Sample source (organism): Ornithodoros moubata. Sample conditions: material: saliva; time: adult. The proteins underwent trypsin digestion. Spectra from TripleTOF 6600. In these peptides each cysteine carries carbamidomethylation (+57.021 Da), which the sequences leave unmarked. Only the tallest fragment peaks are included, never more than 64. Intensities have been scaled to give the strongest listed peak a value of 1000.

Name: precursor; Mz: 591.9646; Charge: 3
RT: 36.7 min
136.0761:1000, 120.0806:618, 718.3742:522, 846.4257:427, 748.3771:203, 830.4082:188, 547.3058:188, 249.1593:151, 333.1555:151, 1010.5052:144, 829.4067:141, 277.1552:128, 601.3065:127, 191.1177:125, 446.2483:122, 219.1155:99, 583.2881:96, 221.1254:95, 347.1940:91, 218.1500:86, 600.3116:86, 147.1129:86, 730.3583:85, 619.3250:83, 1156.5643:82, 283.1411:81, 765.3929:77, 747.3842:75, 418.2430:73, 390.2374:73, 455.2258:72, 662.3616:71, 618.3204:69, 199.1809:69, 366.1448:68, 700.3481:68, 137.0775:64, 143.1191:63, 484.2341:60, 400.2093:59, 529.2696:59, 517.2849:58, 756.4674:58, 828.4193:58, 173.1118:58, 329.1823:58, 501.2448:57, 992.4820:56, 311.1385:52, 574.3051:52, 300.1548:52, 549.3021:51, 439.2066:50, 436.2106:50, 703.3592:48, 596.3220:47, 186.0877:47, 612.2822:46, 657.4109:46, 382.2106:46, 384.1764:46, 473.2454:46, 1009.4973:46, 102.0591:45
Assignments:
* 120.0806 = imm(F)
* 136.0761 = imm(Y)
* 137.0775 = imm(Y) isotope
* 147.1129 = y1
* 186.0877 = int(AN)
* 191.1177 = a2
* 218.1500 = y2
* 219.1155 = b2
* 300.1548 = int(VEA)
* 311.1385 = int(FY)
* 329.1823 = y3-H2O
* 333.1555 = b3
* 347.1940 = y3
* 418.2430 = a4
* 446.2483 = b4
* 517.2849 = b5
* 547.3058 = y5
* 600.3116 = b6-H2O
* 601.3065 = b6-NH3
* 618.3204 = b6
* 718.3742 = y7
* 747.3842 = b7-H2O
* 748.3771 = b7-NH3
* 765.3929 = b7
* 828.4193 = y8-H2O
* 829.4067 = y8-NH3
* 846.4257 = y8
* 992.4820 = y9-NH3
* 1009.4973 = y9
* 1156.5643 = y10
Top candidate: FANLATFYQGNTVEAK - very strong
Modified residues: none
Chemical formula: C81H120N20O25
Calculated mass: 1772.8733 Da
Error: -0.8 ppm
Intensity explained: 67%
Bond coverage: 12 of 15
Order not shown by the fragments: F1-A2, G10-N11, T12-V13